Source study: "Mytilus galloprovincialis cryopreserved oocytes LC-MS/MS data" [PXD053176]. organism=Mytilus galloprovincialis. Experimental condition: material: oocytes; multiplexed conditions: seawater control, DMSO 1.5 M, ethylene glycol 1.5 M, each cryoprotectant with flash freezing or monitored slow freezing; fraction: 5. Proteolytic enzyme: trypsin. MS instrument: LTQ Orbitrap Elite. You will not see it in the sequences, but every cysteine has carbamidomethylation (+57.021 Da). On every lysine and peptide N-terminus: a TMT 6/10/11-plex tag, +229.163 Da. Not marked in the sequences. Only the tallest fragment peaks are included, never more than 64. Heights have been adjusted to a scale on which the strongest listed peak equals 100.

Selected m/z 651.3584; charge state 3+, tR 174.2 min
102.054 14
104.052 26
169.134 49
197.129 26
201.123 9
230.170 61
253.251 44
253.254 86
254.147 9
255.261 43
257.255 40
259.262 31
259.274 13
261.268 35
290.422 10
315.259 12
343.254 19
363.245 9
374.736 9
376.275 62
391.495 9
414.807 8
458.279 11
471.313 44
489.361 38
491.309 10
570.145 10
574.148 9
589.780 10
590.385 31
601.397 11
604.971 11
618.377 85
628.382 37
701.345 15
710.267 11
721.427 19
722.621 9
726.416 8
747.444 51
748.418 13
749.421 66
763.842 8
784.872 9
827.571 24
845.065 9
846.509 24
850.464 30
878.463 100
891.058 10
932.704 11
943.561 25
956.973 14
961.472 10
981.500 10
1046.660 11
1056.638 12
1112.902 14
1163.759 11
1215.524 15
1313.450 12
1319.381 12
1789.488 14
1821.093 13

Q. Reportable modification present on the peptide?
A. None.

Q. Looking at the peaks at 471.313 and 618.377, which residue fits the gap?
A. The spacing of 147.064 matches phenylalanine (F), whose residue mass is 147.068.

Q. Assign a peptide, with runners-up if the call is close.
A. LAGFMEMPVEELK (99%)

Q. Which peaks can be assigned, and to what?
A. 102.054 (imm E); 104.052 (imm M); 230.170 (intact tag); 315.259 (a1); 343.254 (b1); 376.275 (y1); 471.313 (b3); 489.361 (y2); 590.385 (a4); 618.377 (b4); 721.427 (a5); 747.444 (y4); 749.421 (b5); 846.509 (y5); 850.464 (a6); 878.463 (b6); 943.561 (y6)